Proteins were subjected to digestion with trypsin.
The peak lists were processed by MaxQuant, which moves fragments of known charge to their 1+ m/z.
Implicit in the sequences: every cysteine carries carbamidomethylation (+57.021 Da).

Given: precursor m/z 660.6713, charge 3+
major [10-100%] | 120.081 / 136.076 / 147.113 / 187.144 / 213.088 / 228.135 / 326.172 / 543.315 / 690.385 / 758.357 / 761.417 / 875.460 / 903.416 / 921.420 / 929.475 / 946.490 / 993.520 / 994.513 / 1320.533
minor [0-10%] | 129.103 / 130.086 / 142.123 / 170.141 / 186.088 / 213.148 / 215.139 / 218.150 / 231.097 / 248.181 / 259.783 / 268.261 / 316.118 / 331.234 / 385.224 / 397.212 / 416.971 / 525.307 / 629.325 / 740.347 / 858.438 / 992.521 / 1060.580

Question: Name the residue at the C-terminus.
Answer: K (lysine).

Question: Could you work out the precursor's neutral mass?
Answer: Neutral mass: 1978.992 Da; formula: (m/z − 1.00728) × 3.

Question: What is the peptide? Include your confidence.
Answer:
1. LTEADVEYIANAFPDLAK, probability 0.99

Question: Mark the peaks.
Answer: 120.081 (immonium F), 129.103 (y_1-H2O), 130.086 (y_1-NH3), 136.076 (immonium Y), 147.113 (y_1), 186.088 (int AN), 187.144 (a_2), 213.088 (int PD), 215.139 (b_2), 218.150 (y_2), 231.097 (int TE), 326.172 (b_3-H2O), 331.234 (y_3), 397.212 (b_4-H2O), 525.307 (y_5-H2O), 543.315 (y_5), 690.385 (y_6), 740.347 (b_7-H2O), 758.357 (b_7), 761.417 (y_7), 858.438 (y_8-NH3), 875.460 (y_8), 903.416 (b_8-H2O), 921.420 (b_8), 929.475 (y_9-NH3), 946.490 (y_9)

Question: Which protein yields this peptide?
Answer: RB1-inducible coiled-coil protein 1 isoform X1 (LOC113501058, A0A7E5WB03, Trichoplusia ni), residues 600 to 617.

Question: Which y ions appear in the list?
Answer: y1, y2, y3, y5, y6, y7, y8 and y9.

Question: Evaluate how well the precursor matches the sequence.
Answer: The calculated m/z is 660.6702, so the error is +1.7 ppm.

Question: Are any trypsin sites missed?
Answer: Zero.